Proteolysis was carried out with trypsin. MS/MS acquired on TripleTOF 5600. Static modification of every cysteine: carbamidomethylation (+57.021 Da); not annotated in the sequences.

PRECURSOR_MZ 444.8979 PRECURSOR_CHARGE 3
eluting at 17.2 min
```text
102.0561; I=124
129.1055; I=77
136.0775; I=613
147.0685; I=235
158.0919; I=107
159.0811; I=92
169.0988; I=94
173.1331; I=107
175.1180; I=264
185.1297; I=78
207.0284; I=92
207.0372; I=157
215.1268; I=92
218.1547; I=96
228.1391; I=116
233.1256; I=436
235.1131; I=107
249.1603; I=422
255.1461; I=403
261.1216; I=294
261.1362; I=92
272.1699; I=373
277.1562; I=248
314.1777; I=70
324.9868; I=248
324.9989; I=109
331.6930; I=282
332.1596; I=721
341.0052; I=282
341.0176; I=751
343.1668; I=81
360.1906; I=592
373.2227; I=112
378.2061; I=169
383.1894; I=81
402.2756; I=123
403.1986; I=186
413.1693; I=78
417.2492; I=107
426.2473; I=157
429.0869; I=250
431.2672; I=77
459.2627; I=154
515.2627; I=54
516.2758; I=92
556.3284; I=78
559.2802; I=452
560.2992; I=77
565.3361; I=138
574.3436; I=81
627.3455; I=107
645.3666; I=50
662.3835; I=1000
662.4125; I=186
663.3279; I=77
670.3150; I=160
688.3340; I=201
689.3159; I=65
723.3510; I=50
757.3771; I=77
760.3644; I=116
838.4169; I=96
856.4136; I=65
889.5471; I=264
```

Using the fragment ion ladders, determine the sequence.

The precursor appears at m/z 444.8979 with charge 3+; its neutral mass is 1331.672 Da.

The y series is read from the C-terminus and starts from water plus a proton (19.018):
y1 175.1180: +156.1002 = R
y2 272.1699: +97.0519 = P
y3 373.2227: +101.0528 = T
y5 559.2802: +186.0575 = a gap that could be A + D, or E + G
y6 688.3340: +129.0538 = E
y8 856.4136: +168.0796 = a gap that could be A + P
Gap between the last y ion and the whole peptide (MH+): 476.27 = a gap of unknown composition

The b series is read from the N-terminus and starts from a proton (1.007):
b2 277.1562: +276.1489 = a gap that could be L/I + Y
b3 378.2061: +101.0499 = T
b5 574.3436: +196.1375 = a gap that could be P + V
b6 645.3666: +71.0230 = A

Given the precursor mass, the b ion at 378.2061 and the y ion at 856.4136 break bonds that are 99.07 apart: V
Given the precursor mass, the b ion at 574.3436 and the y ion at 856.4136 break bonds that are 97.07 apart: P

These steps get as far as {276.1489}TVPAE{186.0575}TPR, leaving the gaps open.

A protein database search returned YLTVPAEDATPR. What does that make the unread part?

276.1489: YL, 276.147 by calculation
186.0575: DA, 186.064 by calculation
Peptide mass: 1331.672 Da (calculated).

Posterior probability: 99%
Fragment ions: {"y1": 175.1180, "y2": 272.1699, "y3": 373.2227, "y5": 559.2802, "y6": 688.3340, "y8": 856.4136, "b2": 277.1562, "b3": 378.2061, "b5": 574.3436, "b6": 645.3666, "y1-NH3": 158.0919, "y2-NH3": 255.1461, "y4-H2O": 426.2473, "y6-H2O": 670.3150, "y8-H2O": 838.4169, "b3-H2O": 360.1906, "b4-H2O": 459.2627, "b5-H2O": 556.3284, "b6-H2O": 627.3455, "a2": 249.1603, "int PAED": 413.1693, "imm. E": 102.0561, "imm. Y": 136.0775}